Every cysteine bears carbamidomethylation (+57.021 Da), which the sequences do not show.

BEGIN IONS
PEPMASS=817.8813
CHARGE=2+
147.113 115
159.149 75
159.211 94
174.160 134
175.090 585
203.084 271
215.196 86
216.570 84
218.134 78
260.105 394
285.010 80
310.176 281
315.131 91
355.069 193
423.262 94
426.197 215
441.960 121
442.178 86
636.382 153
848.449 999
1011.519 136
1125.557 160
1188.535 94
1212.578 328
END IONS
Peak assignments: {"y1": 147.113, "y2": 310.176, "y3": 423.262, "y5": 636.382, "y7": 848.449, "y8": 1011.519, "y9": 1125.557, "y10": 1212.578, "b2": 203.084, "b3": 260.105, "a2": 175.090, "int PDNV": 426.197}
Top candidate: AMGYSNYPDNVIYK - high, 99%
Modified residues: none
Theoretical neutral mass: 1633.7446 Da
Precursor error: +2.1 ppm
Bond coverage: 10 of 13
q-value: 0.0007
Precursor neutral mass: 1633.748 Da
Order not fixed by the main ion series: A1-M2, P8-D9, N10-V11

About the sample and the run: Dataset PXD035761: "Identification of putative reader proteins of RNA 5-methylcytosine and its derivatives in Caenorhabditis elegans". Material from Caenorhabditis elegans was analysed. Sample details: material: whole worm lysate, RNA bait pulldown; time: gravid adult; medium: NGM plates with E. coli HB101. The protein sample was treated with trypsin for digestion. The mass spectrometer used for acquisition was Q Exactive. Fragment peaks have been charge-reduced to 1+ wherever their charge could be determined.